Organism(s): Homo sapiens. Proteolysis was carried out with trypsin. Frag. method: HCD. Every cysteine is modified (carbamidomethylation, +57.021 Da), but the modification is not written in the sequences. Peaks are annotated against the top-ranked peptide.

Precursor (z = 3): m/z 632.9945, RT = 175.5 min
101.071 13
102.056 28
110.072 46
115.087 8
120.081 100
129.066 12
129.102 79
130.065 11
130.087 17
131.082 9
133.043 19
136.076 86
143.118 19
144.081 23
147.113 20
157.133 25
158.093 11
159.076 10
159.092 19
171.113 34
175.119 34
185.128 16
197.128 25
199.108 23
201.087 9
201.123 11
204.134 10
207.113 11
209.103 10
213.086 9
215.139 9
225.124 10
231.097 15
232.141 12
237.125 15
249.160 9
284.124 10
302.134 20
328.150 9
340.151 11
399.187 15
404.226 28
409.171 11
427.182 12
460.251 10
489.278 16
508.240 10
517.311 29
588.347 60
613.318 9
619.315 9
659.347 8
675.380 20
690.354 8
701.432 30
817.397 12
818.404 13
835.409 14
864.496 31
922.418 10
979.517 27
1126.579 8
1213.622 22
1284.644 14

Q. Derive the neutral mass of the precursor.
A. With 1.00728 as the proton mass, (m/z − 1.00728) × 3 = 1895.962 Da.

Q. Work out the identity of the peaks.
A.
m/z 102.056: imm E
m/z 120.081: imm F
m/z 129.102: y1-18
m/z 130.087: y1-17
m/z 136.076: imm Y
m/z 147.113: y1
m/z 171.113: a2
m/z 199.108: b2
m/z 204.134: y2
m/z 284.124: TEA-18 internal
m/z 302.134: TEA internal
m/z 328.150: PTE internal
m/z 399.187: PTEA internal
m/z 489.278: y4
m/z 588.347: y5
m/z 613.318: b6
m/z 701.432: y6
m/z 864.496: y7
m/z 979.517: y8
m/z 1126.579: y9
m/z 1213.622: y10
m/z 1284.644: y11

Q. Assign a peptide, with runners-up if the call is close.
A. TPTEALASFDYIVREGK
Reliability: 99%
Not ruled out: none in contention

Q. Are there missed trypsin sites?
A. 1 found, after R14.